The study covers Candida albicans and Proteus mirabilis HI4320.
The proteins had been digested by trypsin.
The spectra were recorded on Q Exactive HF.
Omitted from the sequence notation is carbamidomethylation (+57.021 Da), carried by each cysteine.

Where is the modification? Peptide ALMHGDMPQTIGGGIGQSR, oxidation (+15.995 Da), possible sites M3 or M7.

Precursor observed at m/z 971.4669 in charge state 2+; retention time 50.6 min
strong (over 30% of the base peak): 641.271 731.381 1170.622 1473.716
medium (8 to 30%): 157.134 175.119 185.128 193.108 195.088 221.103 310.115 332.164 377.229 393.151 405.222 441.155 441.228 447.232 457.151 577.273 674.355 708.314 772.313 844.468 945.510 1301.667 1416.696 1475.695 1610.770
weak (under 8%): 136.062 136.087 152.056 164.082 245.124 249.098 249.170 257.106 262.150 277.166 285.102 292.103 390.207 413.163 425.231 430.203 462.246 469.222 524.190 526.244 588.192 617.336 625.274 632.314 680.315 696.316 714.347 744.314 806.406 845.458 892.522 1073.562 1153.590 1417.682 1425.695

b(6) at 641.271, y(13) at 1301.667 and y(15) at 1473.716 can be explained by M3 but not by M7. It is on M3, making the peptide ALM(+15.99)HGDMPQTIGGGIGQSR.

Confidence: 0.99
Identified fragments: y(1) = 175.119 | y(2) = 262.150 | y(3) = 390.207 | y(4) = 447.232 | y(6) = 617.336 | y(7) = 674.355 | y(8) = 731.381 | y(9) = 844.468 | y(10) = 945.510 | y(11) = 1073.562 | y(12) = 1170.622 | y(13) = 1301.667 | y(14) = 1416.696 | y(15) = 1473.716 | y(16) = 1610.770 | b(2) = 185.128 | b(3) = 332.164 | b(4) = 469.222 | b(5) = 526.244 | b(6) = 641.271 | b(7) = 772.313 | y(2)-NH3 = 245.124 | y(4)-NH3 = 430.203 | y(8)-NH3 = 714.347 | y(12)-NH3 = 1153.590 | b(4)-CH4SO = 405.222 | b(5)-CH4SO = 462.246 | b(6)-CH4SO = 577.273 | b(7)-CH4SO = 708.314 | a(2) = 157.134 | a(4) = 441.228 | a(7) = 744.314 | internal-HG = 195.088 | internal-M(+15.99)H-CO = 257.106 | internal-M(+15.99)H = 285.102 | internal-HGD = 310.115 | internal-HGDM = 441.155 | internal-M(+15.99)HGD = 457.151